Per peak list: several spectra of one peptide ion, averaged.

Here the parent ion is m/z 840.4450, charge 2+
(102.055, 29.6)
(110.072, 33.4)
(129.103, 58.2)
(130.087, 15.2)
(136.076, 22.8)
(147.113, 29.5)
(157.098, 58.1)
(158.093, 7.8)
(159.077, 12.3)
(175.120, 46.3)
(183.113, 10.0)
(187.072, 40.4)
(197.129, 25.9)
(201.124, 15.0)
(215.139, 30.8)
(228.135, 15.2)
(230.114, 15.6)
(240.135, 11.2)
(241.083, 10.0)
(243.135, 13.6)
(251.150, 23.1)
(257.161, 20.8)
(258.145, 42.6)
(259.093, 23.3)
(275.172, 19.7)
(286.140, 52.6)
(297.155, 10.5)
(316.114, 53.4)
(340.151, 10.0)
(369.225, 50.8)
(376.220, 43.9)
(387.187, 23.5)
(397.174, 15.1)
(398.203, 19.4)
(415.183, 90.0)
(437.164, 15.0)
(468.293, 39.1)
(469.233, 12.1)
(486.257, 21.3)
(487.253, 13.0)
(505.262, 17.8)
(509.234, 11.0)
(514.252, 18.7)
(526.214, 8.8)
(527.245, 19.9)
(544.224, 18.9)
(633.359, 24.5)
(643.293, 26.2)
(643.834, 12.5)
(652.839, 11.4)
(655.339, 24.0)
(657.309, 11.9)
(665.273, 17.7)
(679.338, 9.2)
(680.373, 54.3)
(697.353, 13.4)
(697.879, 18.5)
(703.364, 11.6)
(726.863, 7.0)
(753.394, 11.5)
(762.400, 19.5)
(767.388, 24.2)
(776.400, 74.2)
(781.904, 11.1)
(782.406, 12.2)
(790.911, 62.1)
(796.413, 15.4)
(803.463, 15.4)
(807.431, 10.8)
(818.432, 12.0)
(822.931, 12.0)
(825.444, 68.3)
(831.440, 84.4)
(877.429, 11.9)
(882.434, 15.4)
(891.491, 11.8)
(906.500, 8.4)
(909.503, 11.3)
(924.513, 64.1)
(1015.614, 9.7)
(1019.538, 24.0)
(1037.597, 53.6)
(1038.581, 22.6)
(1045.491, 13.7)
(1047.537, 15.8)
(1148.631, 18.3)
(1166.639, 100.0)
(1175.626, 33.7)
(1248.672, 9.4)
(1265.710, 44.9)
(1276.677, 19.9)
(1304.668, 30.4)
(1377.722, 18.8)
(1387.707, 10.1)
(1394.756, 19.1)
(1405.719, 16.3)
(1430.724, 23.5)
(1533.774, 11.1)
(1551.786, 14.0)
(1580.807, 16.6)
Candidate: VGEEVEIVGIKETQK, carrying a sodium ion in place of a proton (+21.982 Da) at an undetermined site - 0.99
Fragment matches: 102.055 -> E immonium | 129.103 -> a2 | 130.087 -> y1-NH3 | 147.113 -> y1 | 157.098 -> b2 | 159.077 -> GE-CO internal | 187.072 -> GE internal | 215.139 -> EI-CO internal | 230.114 -> TQ internal | 241.083 -> EE-H2O internal | 243.135 -> EI internal | 257.161 -> y2-H2O | 258.145 -> a3 | 259.093 -> EE internal | 275.172 -> y2 | 286.140 -> b3 | 316.114 -> GEE internal | 376.220 -> y3 | 387.187 -> a4 | 397.174 -> b4-H2O | 415.183 -> b4 | 486.257 -> a5 | 487.253 -> a5 isotope | 509.234 -> y4-H2O | 514.252 -> b5 | 527.245 -> y4 | 633.359 -> y11++ | 643.293 -> b6 | 643.834 -> b12-H2O++ | 652.839 -> b12++ | 655.339 -> y5 | 697.879 -> y12++ | 703.364 -> b13++ | 753.394 -> y13-H2O++ | 762.400 -> y13++ | 767.388 -> b14++ | 781.904 -> y14-H2O++ | 782.406 -> y14-H2O++ isotope | 790.911 -> y14++ | 807.431 -> y7-H2O | 825.444 -> y7 | 831.440 -> parent-H2O++ | 906.500 -> y8-H2O | 924.513 -> y8 | 1037.597 -> y9 | 1148.631 -> y10-H2O | 1166.639 -> y10 | 1248.672 -> y11-NH3 | 1265.710 -> y11 | 1276.677 -> a12 | 1304.668 -> b12 | 1377.722 -> y12-NH3 | 1387.707 -> b13-H2O | 1394.756 -> y12 | 1405.719 -> b13 | 1533.774 -> b14 | 1580.807 -> y14

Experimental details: The sample material stems from Escherichia coli. Fragmentation mode: HCD.